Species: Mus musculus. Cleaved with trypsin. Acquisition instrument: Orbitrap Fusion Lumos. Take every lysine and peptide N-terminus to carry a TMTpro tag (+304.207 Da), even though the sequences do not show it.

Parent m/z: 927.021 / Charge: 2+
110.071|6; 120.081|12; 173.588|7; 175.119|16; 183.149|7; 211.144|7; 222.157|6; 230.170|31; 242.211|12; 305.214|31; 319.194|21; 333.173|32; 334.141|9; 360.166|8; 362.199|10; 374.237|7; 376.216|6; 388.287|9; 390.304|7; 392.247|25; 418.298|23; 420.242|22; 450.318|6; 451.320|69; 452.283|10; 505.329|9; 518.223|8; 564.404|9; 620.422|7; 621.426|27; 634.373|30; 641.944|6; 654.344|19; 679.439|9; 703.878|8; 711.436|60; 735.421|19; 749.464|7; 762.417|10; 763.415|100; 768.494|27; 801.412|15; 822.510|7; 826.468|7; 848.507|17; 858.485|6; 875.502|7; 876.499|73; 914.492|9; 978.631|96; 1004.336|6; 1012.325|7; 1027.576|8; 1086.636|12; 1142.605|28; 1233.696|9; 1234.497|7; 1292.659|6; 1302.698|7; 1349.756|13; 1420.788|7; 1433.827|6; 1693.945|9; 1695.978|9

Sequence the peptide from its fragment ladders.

Precursor neutral mass is 1852.027 Da (m/z 927.021, charge state 2+).

y ions in order from the C-terminus, measured from water plus a proton (19.018):
y1 451.320: +432.302 = K(+304.21)
y3 711.436: +260.116 = a gap, perhaps L/I + M(+15.99), or P + Y
y4 826.468: +115.032 = D
Going from the last y ion to the whole peptide (MH+): 1026.57 = residues left unassigned

Reading from the N-terminal end, the b series starts at a proton (1.007):
b1 452.283: +451.276 = F with the terminal +304.21
b3 654.344: +202.061 = a gap, perhaps A + M, or C + V, or D + S
b4 801.412: +147.068 = F
b5 914.492: +113.080 = L/I
b6 1027.576: +113.084 = L/I
b7 1142.605: +115.029 = D
From the final b ion to the whole peptide (MH+ minus water): 692.42 = residues left unassigned

These steps get as far as F{202.061}FLLD{260.116}K, leaving the gaps open. Leu and Ile weigh the same, so both are written L.

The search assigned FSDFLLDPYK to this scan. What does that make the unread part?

- SD: calculated 202.059, observed 202.061
- PY: calculated 260.116, observed 260.116
Peptide mass: 1852.027 Da (calculated).

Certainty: secure
Labelled peaks: {"451.320": "y1", "711.436": "y3", "305.214": "whole tag", "1142.605": "b7", "654.344": "b3", "801.412": "b4", "120.081": "Imm-F", "452.283": "b1", "914.492": "b5", "1027.576": "b6", "826.468": "y4"}